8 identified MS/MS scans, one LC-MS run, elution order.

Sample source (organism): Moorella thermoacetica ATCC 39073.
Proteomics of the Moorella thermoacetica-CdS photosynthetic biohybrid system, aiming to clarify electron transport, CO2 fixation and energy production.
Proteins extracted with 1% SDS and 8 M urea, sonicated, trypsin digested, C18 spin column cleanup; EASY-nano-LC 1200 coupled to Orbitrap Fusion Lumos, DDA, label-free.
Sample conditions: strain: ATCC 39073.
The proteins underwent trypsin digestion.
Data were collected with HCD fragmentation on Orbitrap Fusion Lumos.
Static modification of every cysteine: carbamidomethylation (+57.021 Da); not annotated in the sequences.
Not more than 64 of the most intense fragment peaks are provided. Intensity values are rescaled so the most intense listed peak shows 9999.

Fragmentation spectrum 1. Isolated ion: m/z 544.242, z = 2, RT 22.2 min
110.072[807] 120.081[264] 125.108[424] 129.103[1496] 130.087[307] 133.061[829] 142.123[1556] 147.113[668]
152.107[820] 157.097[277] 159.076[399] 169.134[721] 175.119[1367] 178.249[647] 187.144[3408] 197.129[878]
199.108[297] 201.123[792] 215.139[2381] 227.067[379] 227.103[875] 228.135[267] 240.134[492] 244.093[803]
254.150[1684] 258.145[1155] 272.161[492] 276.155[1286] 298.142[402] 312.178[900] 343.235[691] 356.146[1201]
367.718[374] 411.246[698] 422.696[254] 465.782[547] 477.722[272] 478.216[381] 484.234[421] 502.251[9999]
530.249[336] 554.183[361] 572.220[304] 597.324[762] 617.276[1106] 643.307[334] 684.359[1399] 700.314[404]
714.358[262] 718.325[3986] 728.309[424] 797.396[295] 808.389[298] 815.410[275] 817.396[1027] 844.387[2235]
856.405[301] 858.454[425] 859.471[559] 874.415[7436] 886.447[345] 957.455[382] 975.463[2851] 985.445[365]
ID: DQCSWVHR - 90%
What each peak is:
mz,ion
110.07,imm(H)
175.12,y1
227.07,b2-NH3
244.09,b2
312.18,y2
411.25,y3
422.70,y6(2+)
477.72,y7-H2O(2+)
478.22,y7-NH3(2+)
597.32,y4
684.36,y5
844.39,y6
Probable co-eluting peptide: LTGVTDPEEK/2 at m/z 544.78, with y1 147.11, b2 215.14, b3 272.16, y2 276.16, y4 502.25, y5 617.28, y6 718.33, y7 817.40, y8 874.42, y9 975.46

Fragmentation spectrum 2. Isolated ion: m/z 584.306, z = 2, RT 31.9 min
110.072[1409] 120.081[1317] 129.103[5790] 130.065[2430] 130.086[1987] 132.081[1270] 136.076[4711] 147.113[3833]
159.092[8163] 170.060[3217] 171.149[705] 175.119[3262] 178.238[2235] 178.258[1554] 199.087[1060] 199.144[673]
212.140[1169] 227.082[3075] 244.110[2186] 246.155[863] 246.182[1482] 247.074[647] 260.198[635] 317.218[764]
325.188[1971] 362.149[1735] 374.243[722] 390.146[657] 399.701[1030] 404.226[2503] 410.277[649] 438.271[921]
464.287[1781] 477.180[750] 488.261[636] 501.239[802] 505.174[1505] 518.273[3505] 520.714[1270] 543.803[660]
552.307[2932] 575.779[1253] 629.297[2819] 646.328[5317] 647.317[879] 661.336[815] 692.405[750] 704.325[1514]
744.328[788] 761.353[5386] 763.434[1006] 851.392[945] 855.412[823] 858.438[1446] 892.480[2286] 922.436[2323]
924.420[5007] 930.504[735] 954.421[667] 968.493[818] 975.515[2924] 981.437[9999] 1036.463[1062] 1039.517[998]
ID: KM[Oxidation]EAIDFAVK - 99%
What each peak is:
mz,ion
120.08,imm(F)
129.10,y1-H2O
130.09,y1-NH3
147.11,y1
212.14,b2-CH4SO
246.18,y2
317.22,y3
464.29,y4
552.31,precursor-CH4SO(2+)
692.41,y6
704.33,b6
763.43,y7
851.39,b7
858.44,b8-CH4SO
892.48,y8
922.44,b8
975.52,y9-CH4SO
1039.52,y9
Probable co-eluting peptide: WGYDQNGTAR/2 at m/z 584.26, with y1 175.12, b2 244.11, y2 246.16, y4 404.23, y5 518.27, y6 646.33, y7 761.35, y8 924.42, y9 981.44

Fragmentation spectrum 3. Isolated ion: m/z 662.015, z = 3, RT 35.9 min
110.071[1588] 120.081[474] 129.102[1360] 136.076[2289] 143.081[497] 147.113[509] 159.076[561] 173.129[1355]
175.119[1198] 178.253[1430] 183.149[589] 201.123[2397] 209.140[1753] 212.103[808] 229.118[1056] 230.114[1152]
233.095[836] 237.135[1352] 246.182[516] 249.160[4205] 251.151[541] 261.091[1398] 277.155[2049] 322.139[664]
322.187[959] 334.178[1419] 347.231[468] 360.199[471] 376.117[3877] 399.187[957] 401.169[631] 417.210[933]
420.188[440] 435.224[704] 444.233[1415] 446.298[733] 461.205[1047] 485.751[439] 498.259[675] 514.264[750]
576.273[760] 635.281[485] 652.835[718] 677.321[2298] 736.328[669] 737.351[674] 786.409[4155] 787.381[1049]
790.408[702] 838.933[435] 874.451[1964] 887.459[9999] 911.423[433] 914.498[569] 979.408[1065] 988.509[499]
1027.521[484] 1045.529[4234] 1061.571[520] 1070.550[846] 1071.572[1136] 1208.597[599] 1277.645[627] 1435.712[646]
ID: HVAAGISASEFKPEGQVTR - 90%
What each peak is:
mz,ion
110.07,imm(H)
120.08,imm(F)
175.12,y1
209.14,a2
237.14,b2
786.41,y7
838.93,y16(2+)
874.45,y17(2+)
914.50,y8
1061.57,y9
1277.65,y11
1435.71,y13
Probable co-eluting peptide: IYGTPITSEQGR/2 at m/z 661.34, with b2 277.16, b3 334.18, y3 360.20, b4 435.22, y5 576.27, y6 677.32, y7 790.41, y8 887.46, y9 988.51, y10 1045.53, y11 1208.60

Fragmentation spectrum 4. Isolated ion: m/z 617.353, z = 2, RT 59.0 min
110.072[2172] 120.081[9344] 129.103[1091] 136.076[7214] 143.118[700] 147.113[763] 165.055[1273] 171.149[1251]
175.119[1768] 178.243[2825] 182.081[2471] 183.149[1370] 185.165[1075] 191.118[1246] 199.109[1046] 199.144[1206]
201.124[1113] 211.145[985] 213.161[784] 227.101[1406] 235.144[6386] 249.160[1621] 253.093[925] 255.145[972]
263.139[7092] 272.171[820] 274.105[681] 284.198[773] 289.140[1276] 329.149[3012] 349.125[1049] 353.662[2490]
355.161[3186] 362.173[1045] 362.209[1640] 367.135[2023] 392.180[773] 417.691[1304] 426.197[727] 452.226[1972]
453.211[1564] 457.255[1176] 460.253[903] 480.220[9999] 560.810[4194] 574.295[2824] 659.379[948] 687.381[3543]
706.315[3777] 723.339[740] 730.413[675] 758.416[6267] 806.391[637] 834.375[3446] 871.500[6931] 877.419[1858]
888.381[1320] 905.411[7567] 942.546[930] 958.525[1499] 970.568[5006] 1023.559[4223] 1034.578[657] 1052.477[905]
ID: VYVLAINTSPR with an M+1 precursor - 90%
What each peak is:
mz,ion
136.08,imm(Y)
175.12,y1
235.14,a2
255.15,y2-NH3
263.14,b2
272.17,y2
284.20,int. VLA
362.21,b3
460.25,y4
574.30,y5
687.38,y6
758.42,y7
871.50,y8
970.57,y9

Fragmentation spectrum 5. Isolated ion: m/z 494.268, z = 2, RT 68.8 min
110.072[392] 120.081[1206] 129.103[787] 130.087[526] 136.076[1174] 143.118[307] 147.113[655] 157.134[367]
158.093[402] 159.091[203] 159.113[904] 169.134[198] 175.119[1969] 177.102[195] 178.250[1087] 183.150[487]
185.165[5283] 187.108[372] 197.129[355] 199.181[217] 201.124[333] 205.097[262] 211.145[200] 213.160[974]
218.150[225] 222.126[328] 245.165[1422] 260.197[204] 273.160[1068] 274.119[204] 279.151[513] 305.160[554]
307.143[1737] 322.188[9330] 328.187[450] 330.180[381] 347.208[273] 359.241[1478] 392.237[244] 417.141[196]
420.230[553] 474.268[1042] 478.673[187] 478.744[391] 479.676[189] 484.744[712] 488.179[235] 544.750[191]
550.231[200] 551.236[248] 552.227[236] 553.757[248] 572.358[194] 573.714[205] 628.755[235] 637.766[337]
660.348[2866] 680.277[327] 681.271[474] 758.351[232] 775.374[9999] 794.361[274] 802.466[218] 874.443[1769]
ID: LVDWDAIR - 99%
What each peak is:
mz,ion
158.09,y1-NH3
159.09,imm(W)
175.12,y1
185.17,a2
213.16,b2
328.19,b3
359.24,y3
417.14,int. DWD
474.27,y4
488.18,int. DWDA
660.35,y5
758.35,y6-NH3
775.37,y6
874.44,y7

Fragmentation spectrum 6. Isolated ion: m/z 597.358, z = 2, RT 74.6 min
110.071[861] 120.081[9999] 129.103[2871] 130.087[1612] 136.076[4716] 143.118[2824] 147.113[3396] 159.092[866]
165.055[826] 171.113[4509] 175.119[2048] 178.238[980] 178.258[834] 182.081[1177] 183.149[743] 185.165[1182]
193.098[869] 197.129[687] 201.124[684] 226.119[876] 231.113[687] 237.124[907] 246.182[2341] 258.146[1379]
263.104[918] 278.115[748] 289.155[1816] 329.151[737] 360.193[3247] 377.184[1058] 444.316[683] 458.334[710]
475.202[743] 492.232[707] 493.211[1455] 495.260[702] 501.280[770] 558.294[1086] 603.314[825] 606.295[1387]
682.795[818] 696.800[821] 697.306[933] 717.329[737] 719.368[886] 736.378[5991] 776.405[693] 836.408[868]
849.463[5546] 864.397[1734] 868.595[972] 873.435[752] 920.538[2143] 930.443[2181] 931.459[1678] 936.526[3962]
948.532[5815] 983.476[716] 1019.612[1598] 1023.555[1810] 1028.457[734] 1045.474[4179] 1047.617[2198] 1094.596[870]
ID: RFFIGDLVVK - 90%
What each peak is:
mz,ion
120.08,imm(F)
129.10,y1-H2O
130.09,y1-NH3
147.11,y1
246.18,y2
458.33,y4
736.38,b6
849.46,b7
920.54,a8
948.53,b8

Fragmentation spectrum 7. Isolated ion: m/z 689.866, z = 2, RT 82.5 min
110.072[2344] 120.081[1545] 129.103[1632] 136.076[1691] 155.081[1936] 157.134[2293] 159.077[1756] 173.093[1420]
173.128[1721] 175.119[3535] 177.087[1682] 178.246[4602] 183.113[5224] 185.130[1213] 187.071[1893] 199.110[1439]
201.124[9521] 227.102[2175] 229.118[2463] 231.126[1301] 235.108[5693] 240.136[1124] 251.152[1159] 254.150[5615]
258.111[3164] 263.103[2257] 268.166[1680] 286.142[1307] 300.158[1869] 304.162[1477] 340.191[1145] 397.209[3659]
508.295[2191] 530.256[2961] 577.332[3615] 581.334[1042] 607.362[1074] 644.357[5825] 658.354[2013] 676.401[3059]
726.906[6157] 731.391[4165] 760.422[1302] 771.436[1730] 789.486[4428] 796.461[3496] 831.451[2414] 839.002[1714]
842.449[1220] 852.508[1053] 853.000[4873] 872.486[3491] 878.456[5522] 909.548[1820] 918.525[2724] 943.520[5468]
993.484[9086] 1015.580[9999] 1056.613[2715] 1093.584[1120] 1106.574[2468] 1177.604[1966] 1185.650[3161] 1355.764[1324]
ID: DFTPELVTTISR - 99%
What each peak is:
mz,ion
120.08,imm(F)
175.12,y1
235.11,a2
263.10,b2
508.30,y9(2+)
577.33,y5
676.40,y6
789.49,y7
918.53,y8
1015.58,y9
Probable co-eluting peptide: DLGEAMPGIEIATIKPEER/3 at m/z 690.36, with b2 229.12, b3 286.14, y2 304.16, y4 530.26, y5 658.35, y6 771.44, y7 872.49, y8 943.52, y9 1056.61, y10 1185.65, y12 1355.76

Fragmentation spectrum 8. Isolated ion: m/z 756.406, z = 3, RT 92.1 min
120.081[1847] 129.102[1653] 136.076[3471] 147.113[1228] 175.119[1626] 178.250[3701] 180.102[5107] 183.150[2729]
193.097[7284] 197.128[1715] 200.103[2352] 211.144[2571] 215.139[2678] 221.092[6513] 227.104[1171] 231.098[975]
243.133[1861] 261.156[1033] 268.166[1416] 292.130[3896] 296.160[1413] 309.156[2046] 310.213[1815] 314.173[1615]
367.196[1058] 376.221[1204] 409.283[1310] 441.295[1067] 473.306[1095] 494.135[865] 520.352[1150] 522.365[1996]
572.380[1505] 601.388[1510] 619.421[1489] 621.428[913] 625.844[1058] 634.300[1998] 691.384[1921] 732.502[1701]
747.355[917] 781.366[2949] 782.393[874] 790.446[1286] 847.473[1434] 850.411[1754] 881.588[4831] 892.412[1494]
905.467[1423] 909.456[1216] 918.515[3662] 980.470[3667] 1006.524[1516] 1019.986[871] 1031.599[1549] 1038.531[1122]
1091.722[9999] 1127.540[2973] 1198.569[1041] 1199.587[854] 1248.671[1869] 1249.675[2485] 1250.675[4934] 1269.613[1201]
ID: VNLLHGGVGAITETDVMLAAASK - 90%
What each peak is:
mz,ion
129.10,y1-H2O
147.11,y1
180.10,y4-NH3(2+)
376.22,y4
691.38,b7
790.45,b8
847.47,b9
905.47,y9
918.52,b10
1006.52,y10
1031.60,b11
Probable co-eluting peptide: ELAAFAQFGSDLDK/2 at m/z 756.37, with b2 243.13, b3 314.17, y6 634.30, y9 980.47, y10 1127.54, y11 1198.57, y12 1269.61